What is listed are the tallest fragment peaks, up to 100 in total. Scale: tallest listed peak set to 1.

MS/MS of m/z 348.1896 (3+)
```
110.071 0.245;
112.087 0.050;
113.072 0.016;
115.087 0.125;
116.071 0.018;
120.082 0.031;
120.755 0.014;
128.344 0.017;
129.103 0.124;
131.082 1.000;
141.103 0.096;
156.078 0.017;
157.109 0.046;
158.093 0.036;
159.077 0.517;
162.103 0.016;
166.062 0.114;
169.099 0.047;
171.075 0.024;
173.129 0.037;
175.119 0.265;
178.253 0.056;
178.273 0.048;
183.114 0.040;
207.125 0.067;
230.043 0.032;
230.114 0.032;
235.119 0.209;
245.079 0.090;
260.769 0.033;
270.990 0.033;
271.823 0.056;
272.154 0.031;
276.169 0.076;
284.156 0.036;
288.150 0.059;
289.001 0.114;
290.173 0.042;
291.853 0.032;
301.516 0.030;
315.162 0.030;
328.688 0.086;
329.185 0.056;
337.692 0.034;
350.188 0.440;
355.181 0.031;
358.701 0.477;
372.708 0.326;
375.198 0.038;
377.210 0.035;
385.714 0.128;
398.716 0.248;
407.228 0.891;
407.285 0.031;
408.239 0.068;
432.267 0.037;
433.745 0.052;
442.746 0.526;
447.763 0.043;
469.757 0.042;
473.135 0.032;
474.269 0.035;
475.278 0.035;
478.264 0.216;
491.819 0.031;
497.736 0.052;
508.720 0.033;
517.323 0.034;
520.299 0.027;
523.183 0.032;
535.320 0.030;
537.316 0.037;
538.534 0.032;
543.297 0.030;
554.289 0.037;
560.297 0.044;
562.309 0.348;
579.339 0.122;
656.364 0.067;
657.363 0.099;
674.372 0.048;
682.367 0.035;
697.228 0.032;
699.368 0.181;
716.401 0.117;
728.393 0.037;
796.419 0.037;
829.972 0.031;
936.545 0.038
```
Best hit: SAAPHFRTR
ID confidence: very high
Formula: C45H71N17O12
Monoisotopic mass: 1041.5468 Da
Share of listed intensity explained: 69%
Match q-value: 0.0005
Protein's organism: Homo sapiens
Order not fixed by the main ion series: none
What each peak is: 131.08 is a2, 407.23 is y6²⁺, 442.75 is y7²⁺, 159.08 is b2, 358.70 is y5²⁺, 350.19 is y5-NH3²⁺, 562.31 is y4-NH3, 175.12 is y1, 398.72 is y6-NH3²⁺, 110.07 is imm. H, 478.26 is y8²⁺, 235.12 is internal-PH, 699.37 is y5-NH3, 579.34 is y4, 716.40 is y5, 141.10 is internal-AP-CO, 276.17 is y2, 207.13 is internal-PH-CO, 271.82 is y6³⁺, 433.75 is y7-H2O²⁺, 112.09 is imm. R-NH3, 169.10 is internal-AP, 157.11 is y1-H2O, 290.17 is y4²⁺, 469.76 is y8-NH3²⁺, 375.20 is b7-H2O²⁺, 796.42 is y6-NH3, 432.27 is y3, 158.09 is y1-NH3, 230.11 is b3, 120.08 is imm. F

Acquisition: Origin (species): Homo sapiens. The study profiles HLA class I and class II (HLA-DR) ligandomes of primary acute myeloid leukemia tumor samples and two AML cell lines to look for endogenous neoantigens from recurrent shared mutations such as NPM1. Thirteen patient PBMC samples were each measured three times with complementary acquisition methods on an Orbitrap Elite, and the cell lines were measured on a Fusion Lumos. Sample details: clinical group: acute myeloid leukemia; extract: HLA-bound peptides (immunoprecipitation). No protease step here; the peptides were measured undigested. The data were collected using HCD fragmentation.